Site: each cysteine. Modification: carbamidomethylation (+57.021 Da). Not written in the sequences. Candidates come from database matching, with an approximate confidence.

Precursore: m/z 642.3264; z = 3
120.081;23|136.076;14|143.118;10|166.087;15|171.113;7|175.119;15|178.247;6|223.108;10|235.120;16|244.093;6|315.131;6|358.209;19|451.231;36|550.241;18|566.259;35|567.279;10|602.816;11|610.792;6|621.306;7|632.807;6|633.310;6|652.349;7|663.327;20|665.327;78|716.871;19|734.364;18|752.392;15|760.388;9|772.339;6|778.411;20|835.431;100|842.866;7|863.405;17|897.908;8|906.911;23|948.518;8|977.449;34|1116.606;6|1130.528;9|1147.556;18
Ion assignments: y1+ 175.119, y3+ 451.231, y4+ 566.259, y5+ 665.327, y6+ 778.411, y7+ 835.431, y8+ 948.518, b2+ 235.120, b4+ 550.241, b5+ 663.327, b6+ 734.364, b7+ 863.405, b8+ 977.449, b10+ 1147.556, b10-NH3+ 1130.528, int. LG-CO 143.118, int. LG 171.113, int. EN 244.093, int. AEN 315.131, imm F 120.081
Match: PHWEIAENLGIVDFER
Certainty: near certain
Formula: C88H129N23O26; Share of listed intensity explained: 70%; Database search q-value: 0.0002; Neutral mass: 1923.957 Da

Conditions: The sample under study is from Moorella thermoacetica ATCC 39073. Sample details: strain: ATCC 39073. The proteins underwent trypsin digestion. The mass spectrometer used was Orbitrap Fusion Lumos, with HCD as the fragmentation method.